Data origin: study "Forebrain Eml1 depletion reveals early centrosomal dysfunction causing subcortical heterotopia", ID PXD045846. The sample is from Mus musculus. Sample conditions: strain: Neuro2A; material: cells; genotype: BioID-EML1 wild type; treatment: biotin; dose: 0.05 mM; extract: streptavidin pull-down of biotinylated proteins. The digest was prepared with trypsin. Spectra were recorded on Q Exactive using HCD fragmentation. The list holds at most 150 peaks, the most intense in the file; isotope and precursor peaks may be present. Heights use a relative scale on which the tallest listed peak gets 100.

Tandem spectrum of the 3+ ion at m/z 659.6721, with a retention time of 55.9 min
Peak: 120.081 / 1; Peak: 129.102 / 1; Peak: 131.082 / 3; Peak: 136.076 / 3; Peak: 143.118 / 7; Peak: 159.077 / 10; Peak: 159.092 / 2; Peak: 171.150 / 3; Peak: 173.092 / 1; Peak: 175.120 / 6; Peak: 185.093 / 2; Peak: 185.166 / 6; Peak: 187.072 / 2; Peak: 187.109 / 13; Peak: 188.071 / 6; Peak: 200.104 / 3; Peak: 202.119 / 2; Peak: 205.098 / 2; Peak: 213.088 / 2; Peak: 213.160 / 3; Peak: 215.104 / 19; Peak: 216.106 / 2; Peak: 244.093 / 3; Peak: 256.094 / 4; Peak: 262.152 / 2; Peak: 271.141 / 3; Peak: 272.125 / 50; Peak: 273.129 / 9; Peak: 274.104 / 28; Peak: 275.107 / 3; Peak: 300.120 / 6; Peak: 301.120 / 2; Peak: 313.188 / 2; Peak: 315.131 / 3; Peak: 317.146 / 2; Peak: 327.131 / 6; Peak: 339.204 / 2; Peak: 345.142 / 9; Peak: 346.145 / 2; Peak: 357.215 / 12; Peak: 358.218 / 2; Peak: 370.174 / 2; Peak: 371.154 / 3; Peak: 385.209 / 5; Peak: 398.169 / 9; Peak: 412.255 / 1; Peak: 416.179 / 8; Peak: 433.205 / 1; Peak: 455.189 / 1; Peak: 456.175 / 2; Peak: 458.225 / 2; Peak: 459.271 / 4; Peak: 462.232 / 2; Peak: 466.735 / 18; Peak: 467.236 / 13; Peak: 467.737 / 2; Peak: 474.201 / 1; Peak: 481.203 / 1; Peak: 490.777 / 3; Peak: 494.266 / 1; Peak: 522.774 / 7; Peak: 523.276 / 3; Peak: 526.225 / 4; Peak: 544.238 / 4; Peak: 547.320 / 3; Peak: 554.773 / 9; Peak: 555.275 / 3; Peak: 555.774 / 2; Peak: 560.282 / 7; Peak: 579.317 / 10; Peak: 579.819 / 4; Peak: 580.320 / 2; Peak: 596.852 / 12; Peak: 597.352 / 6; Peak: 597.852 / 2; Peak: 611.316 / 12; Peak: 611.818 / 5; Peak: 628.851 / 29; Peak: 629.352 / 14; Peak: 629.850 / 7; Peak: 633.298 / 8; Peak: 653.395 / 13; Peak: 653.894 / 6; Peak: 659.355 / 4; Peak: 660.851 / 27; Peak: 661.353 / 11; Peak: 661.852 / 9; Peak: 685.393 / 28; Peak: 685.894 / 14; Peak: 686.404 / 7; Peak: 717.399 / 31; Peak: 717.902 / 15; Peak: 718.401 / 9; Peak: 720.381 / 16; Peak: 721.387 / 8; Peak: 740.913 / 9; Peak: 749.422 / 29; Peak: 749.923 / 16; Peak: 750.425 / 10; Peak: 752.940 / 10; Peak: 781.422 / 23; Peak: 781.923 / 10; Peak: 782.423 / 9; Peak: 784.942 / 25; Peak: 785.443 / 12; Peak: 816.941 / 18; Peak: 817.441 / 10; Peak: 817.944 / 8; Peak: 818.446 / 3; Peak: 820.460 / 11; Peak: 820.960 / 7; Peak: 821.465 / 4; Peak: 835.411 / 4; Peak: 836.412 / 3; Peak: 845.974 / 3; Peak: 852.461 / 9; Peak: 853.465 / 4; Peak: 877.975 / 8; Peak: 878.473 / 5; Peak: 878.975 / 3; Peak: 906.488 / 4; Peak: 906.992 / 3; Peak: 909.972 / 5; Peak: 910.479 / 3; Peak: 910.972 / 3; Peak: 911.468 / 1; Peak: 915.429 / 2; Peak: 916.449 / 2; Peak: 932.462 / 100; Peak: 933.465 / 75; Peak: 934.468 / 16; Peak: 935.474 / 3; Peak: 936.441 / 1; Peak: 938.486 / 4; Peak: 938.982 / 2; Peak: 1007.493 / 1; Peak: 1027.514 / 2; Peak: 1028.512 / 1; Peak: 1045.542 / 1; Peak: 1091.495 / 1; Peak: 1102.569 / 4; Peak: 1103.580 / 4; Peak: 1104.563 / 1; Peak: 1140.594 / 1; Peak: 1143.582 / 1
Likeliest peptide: TGDAAQIVIGAGINM(ox)AM(ox)RR
Est. probability: 99%
Not ruled out: none in contention
Molecular formula: C80H141N27O27S2
Precursor error: +0.7 ppm
Matched intensity: 43%
Bond coverage: 10 of 18
Measured neutral mass: 1975.994 Da
Ions assigned: y13²⁺ 717.399 | y14-CH4SO²⁺ 749.422 | y13-CH4SO²⁺ 685.393 | b3 274.104 | y15-CH4SO²⁺ 784.942 | y14²⁺ 781.422 | y15²⁺ 816.941 | y14-CH4SO²⁺ isotope 749.923 | y13²⁺ isotope 717.902 | y13-CH4SO²⁺ isotope 685.894 | y15-CH4SO²⁺ isotope 785.443 | y11²⁺ 611.316 | y16-CH4SO²⁺ 820.460 | y14-CH4SO²⁺ 2nd isotope 750.425 | y15²⁺ isotope 817.441 | y11-CH4SO²⁺ 579.317 | b2 159.077 | y14²⁺ isotope 781.923 | y10²⁺ 554.773 | y14²⁺ 2nd isotope 782.423 | b4 345.142 | y16²⁺ 852.461 | y13²⁺ 2nd isotope 718.401 | b5-H2O 398.169 | y17-CH4SO²⁺ 877.975 | b5 416.179 | y15²⁺ 2nd isotope 817.944 | y16-CH4SO²⁺ isotope 820.960 | y10-CH4SO²⁺ 522.774 | b4-H2O 327.131 | y1 175.120 | y17²⁺ 909.972 | y17-CH4SO²⁺ isotope 878.473 | y11²⁺ isotope 611.818 | y11-CH4SO²⁺ isotope 579.819 | y16-CH4SO²⁺ 2nd isotope 821.465 | b6-H2O 526.225 | y18-CH4SO²⁺ 906.488 | b6 544.238 | b3-H2O 256.094 | y18²⁺ 938.486 | a2 131.082 | y15²⁺ 3rd isotope 818.446 | y17²⁺ isotope 910.479 | int. GDA 244.093 | y10-CH4SO²⁺ isotope 523.276 | y10²⁺ isotope 555.275 | b3 isotope 275.107 | int. AAQ 271.141 | y17-CH4SO²⁺ 2nd isotope 878.975 | y18-CH4SO²⁺ isotope 906.992 | int. GDAA 315.131 | y10²⁺ 2nd isotope 555.774 | y11-CH4SO²⁺ 2nd isotope 580.320 | y18²⁺ isotope 938.982 | y7²⁺ 462.232 | a4 317.146 | int. AQI 313.188 | b4 isotope 346.145 | int. AQIV 412.255
Probable co-eluting peptide: DVGIPDNFGQVR/2 at m/z 658.83, with b2 215.104 | b3 272.125 | b4 385.209 | y4 459.271 | y6 720.381 | y7 835.411 | b9 915.429 | y8 932.462 | y9 1045.542 | y10 1102.569